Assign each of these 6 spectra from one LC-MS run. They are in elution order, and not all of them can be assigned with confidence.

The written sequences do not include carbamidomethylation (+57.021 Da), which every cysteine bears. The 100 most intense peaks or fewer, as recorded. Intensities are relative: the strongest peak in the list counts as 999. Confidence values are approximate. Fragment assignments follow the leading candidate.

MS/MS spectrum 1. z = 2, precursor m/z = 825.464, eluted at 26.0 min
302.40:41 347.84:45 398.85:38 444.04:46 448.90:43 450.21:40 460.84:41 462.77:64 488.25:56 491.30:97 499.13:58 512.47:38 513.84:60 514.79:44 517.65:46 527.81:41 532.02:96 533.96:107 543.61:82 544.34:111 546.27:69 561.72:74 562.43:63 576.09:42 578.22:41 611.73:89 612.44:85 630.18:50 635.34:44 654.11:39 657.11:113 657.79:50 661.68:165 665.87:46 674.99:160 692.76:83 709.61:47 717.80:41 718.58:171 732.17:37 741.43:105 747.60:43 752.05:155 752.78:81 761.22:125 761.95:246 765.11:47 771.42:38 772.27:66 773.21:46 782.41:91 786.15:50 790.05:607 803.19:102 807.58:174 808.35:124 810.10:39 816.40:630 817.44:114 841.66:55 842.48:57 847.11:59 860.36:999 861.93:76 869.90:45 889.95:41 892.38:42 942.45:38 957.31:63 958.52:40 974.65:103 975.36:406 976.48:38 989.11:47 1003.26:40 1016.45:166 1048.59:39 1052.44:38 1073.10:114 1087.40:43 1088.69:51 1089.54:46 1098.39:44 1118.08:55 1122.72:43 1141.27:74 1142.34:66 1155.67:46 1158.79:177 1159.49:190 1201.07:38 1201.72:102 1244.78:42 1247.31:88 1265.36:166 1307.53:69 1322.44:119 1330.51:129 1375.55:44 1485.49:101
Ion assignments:
b4+	491.30
y4+	532.02
y5-NH3+	630.18
b6-H2O+	657.11
y12++	661.68
b6+	674.99
y13++	718.58
b7-H2O+	772.27
b7+	790.05
y7+	803.19
p-H2O++	816.40
y8+	860.36
y9-H2O+	957.31
y9+	975.36
y9+ M+1	976.48
b10+	1003.26
y11+	1159.49
b12+	1247.31
y12+	1322.44
b13+	1375.55
b14-H2O+	1485.49
Best match: TLLYAIN(+0.98)GGVDEKKK
Posterior probability: 99%
Close rivals: none
Source protein: Formate acetyltransferase (C8U37_10827, A0A2T5IKY9)
Position in protein: 429-443
Organism: Trichococcus patagoniensis
Stretches of unproven order: T1-L2, A5-I6, G9-V10

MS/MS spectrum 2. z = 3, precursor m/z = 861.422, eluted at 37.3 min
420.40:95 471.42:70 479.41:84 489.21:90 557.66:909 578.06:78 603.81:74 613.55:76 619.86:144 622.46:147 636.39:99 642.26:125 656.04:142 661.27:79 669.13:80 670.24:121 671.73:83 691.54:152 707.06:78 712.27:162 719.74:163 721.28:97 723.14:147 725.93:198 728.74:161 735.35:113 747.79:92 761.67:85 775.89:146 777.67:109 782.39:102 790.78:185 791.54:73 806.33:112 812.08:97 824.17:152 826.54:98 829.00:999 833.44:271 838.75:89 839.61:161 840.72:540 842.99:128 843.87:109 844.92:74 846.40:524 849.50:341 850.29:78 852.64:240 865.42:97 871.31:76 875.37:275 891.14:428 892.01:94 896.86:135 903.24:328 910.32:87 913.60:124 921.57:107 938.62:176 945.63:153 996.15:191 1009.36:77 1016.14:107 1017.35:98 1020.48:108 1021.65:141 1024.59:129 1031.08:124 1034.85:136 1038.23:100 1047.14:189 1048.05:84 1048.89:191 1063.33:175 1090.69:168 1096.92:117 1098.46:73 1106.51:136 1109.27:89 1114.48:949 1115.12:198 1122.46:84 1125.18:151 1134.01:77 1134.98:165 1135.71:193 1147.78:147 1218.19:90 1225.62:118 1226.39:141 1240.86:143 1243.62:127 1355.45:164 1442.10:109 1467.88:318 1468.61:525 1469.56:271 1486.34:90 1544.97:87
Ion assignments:
y4+	489.21
y10++	557.66
y11++	622.46
b12-H2O++	661.27
b12++	670.24
y12++	671.73
b6+	707.06
y7+	806.33
b15++	840.72
y15++	846.40
b8+	891.14
b8+ M+1	892.01
y8+	903.24
y17++	938.62
b9-H2O+ or y18++	1020.48
y19++	1063.33
b20++	1098.46
y10+	1114.48
b21++	1147.78
y11+	1243.62
b13+	1468.61
b13+ M+1	1469.56
Best match: NN(+0.98)KVSYAIFSDVEPNPTTDTVNR
Posterior probability: 55%
Close rivals: N(+0.98)NKVSYAIFSDVEPNPTTDTVNR - 40%
The doubt is over which residue is modified.
Source protein: Aldehyde-alcohol dehydrogenase (C8U37_1337, A0A2T5I843)
Position in protein: 514-536
Organism: Trichococcus patagoniensis

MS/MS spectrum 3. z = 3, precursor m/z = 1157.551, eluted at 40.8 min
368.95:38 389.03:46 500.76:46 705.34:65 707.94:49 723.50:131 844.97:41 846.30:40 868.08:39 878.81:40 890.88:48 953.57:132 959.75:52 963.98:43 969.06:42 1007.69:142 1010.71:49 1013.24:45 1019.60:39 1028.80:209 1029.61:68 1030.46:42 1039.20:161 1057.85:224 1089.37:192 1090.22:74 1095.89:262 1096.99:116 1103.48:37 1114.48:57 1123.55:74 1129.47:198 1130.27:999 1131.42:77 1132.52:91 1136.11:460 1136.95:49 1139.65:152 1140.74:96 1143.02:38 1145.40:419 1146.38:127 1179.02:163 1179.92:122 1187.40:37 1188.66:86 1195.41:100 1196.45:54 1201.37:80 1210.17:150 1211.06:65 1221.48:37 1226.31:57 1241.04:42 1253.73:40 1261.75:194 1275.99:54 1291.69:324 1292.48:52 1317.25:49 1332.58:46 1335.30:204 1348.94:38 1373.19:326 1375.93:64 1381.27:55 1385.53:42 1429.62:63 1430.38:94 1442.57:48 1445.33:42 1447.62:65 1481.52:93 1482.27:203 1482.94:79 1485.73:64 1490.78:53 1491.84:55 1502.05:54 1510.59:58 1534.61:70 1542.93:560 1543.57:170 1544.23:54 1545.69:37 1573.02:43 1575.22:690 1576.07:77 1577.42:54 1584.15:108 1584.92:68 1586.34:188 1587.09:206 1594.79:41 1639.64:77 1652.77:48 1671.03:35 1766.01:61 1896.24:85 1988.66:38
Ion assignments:
y12++	723.50
y14++	844.97
y24+++	953.57
y17++	1010.71
b18++	1013.24
y26+++	1028.80
y18++	1039.20
y27+++	1057.85
y19++	1089.37
y28+++	1095.89
b20-H2O++ or b20-NH3++	1129.47
b21-H2O++ or b21-NH3++	1179.02
y10+	1195.41
y10+ M+1	1196.45
y21++	1210.17
y22++	1291.69
y11+	1332.58
y23++	1373.19
y24++	1429.62
b26++	1490.78
y26++	1542.93
y13-NH3+	1543.57
b28-H2O++ or b28-NH3++	1575.22
b28++	1584.15
y27++	1586.34
b15+	1652.77
Best match: QGISPELYYQITGTTEKDLHVQM(+15.99)ESDADER via the M+1 peak
Posterior probability: 99%
Close rivals: none
Source protein: Trigger factor (tig, A0A2T5ILQ5)
Position in protein: 327-356
Organism: Trichococcus patagoniensis
Stretches of unproven order: Q1-G2, P5-E6, Q10-I11, K17-D18, V21-D26, A27-D28, E29-R30

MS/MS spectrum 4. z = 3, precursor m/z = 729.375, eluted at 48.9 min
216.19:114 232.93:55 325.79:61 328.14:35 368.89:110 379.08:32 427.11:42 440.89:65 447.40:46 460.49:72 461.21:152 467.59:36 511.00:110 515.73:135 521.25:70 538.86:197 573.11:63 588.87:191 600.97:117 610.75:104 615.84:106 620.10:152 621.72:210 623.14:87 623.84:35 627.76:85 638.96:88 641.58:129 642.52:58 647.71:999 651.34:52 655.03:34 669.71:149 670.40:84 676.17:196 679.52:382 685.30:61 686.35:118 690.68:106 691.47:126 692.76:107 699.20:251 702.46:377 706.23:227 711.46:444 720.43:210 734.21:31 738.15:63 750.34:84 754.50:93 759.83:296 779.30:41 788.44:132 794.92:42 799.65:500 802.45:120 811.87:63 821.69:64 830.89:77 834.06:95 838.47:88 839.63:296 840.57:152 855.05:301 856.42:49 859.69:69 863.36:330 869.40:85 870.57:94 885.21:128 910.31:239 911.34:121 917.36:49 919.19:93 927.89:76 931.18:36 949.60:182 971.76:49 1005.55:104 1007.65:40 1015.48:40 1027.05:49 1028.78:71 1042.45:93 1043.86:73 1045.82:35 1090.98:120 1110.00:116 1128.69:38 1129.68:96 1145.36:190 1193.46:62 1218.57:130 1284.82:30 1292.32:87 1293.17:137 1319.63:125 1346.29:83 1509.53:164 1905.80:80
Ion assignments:
y9++	521.25
y18+++	647.71
y13++	699.20
y6+	702.46
b7+	788.44
y15++	799.65
y7+	839.63
y7+ M+1	840.57
y16++	863.36
y8+	910.31
y8+ M+1	911.34
b18++	949.60
y12+	1284.82
Best match: DESKQAELGSVMAHLAETLR via the M+1 peak
Posterior probability: 99%
Close rivals: none
Source protein: Methionine--tRNA ligase (metG, A0A2T5IPC9)
Position in protein: 448-467
Organism: Trichococcus patagoniensis
Stretches of unproven order: D1-E2, S3-K4, A6-E7, G9-V11, L15-T18, L19-R20

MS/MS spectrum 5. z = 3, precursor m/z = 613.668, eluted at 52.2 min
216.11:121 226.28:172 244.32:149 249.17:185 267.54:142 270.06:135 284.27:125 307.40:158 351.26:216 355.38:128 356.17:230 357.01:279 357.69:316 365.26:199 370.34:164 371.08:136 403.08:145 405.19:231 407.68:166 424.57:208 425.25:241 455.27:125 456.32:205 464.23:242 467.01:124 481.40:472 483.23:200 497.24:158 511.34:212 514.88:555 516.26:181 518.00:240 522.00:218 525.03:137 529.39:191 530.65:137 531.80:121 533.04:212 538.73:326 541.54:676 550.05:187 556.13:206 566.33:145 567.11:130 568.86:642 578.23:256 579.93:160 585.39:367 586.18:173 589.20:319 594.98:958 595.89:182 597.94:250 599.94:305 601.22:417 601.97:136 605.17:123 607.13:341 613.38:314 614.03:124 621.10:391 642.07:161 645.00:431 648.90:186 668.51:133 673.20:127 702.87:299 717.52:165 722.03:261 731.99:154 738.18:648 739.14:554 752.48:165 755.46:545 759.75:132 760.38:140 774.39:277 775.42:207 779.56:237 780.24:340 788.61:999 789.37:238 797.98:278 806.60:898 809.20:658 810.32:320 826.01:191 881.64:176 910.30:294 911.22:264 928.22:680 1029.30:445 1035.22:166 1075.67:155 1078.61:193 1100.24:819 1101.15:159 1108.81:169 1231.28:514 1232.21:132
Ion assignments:
y3+	357.01
y7++	405.19
b4+	425.25
b9++	514.88
b10-H2O++	541.54
y10++	568.86
y5+	607.13
y6+	738.18
y13++	755.46
y14++	806.60
y7+	809.20
y7+ M+1	810.32
y8+	910.30
b8+	928.22
b9+	1029.30
b10+	1100.24
b10+ M+1	1101.15
b11+	1231.28
b11+ M+1	1232.21
Best match: LITPFENITAMYSLPK via the M+1 peak
Posterior probability: 99%
Close rivals: none
Source protein: V/A-type H+-transporting ATPase subunit I (C8U37_101249, A0A2T5IRF8)
Position in protein: 343-358
Organism: Trichococcus patagoniensis
Stretches of unproven order: F5-E6, N7-I8, Y12-S13, L14-K16

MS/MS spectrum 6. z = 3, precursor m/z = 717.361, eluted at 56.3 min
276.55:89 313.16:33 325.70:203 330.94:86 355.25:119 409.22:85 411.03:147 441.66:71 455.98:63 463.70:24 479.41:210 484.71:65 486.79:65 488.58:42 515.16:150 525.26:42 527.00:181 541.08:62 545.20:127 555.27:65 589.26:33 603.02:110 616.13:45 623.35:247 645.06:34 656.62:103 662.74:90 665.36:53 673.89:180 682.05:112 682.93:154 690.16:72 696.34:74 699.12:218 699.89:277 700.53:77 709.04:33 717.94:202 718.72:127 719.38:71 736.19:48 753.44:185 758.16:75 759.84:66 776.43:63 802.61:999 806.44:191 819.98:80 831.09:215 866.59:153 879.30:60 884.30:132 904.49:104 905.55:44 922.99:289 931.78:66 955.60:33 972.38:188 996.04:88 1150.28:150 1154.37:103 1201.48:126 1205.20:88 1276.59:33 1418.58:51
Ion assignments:
y5+	545.20
y11++ or b12-H2O++	623.35
y12++	673.89
b14++	753.44
b15++	802.61
b9+	904.49
b9+ M+1	905.55
Best match: AAEM(+15.99)IAAETPFDEIVGAIER via the M+1 peak
Posterior probability: 90%
Close rivals: none
Source protein: DhaL domain-containing protein (C8U37_1079, A0A2T5ILD7)
Position in protein: 443-462
Organism: Trichococcus patagoniensis
Stretches of unproven order: A1-E8, P10-I14, G16-R20

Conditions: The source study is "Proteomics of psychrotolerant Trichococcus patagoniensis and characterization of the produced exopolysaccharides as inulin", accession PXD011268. Organism of origin: Trichococcus patagoniensis. Cells lysed by French press; 40 µg protein run briefly on SDS gel, Coomassie stained, reduced and carbamidomethylated, cut into 4 slices, in-gel trypsin digestion; nanoLC–LTQ-Orbitrap XL MS/MS. Sample details: strain: DSM 18806T; material: cells; treatment: growth at 30 °C; extract: French press lysate, in-gel tryptic digest; fraction: gel slice a. Proteolysis was carried out with trypsin. Fragmentation | CID. Expect fragment mass errors of up to 0.5 m/z.